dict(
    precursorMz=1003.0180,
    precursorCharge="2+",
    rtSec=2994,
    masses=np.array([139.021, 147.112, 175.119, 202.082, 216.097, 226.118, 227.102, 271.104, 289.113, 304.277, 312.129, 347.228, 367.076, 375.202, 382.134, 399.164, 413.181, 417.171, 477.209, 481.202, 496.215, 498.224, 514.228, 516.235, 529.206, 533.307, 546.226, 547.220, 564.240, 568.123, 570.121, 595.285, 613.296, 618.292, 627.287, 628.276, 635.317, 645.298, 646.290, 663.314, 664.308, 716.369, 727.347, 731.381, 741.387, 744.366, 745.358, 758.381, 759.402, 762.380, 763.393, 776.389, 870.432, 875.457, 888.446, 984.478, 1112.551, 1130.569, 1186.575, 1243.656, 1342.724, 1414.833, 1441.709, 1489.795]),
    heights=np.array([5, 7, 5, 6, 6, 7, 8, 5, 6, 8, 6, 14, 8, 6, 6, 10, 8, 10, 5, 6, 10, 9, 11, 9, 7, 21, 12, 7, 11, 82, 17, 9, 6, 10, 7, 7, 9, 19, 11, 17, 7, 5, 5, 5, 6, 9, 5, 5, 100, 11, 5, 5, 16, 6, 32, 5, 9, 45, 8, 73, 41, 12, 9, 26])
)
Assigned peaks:
147.11  y(1)
347.23  y(3)
533.31  y(4)
759.40  y(6)
888.45  y(7)
1130.57  y(9)
1243.66  y(10)
1342.72  y(11)
1489.80  y(12)
516.24  b(6)
663.31  b(7)
762.38  b(8)
875.46  b(9)
741.39  y(6)-H2O
870.43  y(7)-H2O
1112.55  y(9)-H2O
226.12  b(3)-H2O
498.22  b(6)-H2O
645.30  b(7)-H2O
646.29  b(7)-NH3
744.37  b(8)-H2O
745.36  b(8)-NH3
635.32  a(7)
202.08  SGG internal
216.10  SQ internal
227.10  EP internal
289.11  SGGS internal
375.20  QFV internal
413.18  PEW internal
514.23  PEWT internal
613.30  PEWTV internal
Peptide candidates:
* VSGGSQFVLELEPEWTVK (near certain, 99%)
PTMs: none
Molecular formula: C92H141N21O29
Bond coverage: 9 of 17
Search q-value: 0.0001
Protein's organism: Toxoplasma gondii
Order taken from the database: V1-Q6, E10-L11, P13-E14, T16-V17

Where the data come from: Derived from Toxoplasma gondii GT1. The study characterises Daughter Cell Scaffold proteins (DCS1, DCS2, PP2A-B2/DCS3) needed for cytokinetic abscission in Toxoplasma gondii tachyzoites. HA-tagged auxin-degradable strains and the parental Tir1 strain were used in anti-HA co-immunoprecipitations, with input and bound fractions analysed by mass spectrometry to find interacting partners. Sample details: material: tachyzoites. Peptides were produced with trypsin as the protease. Spectra from Q Exactive.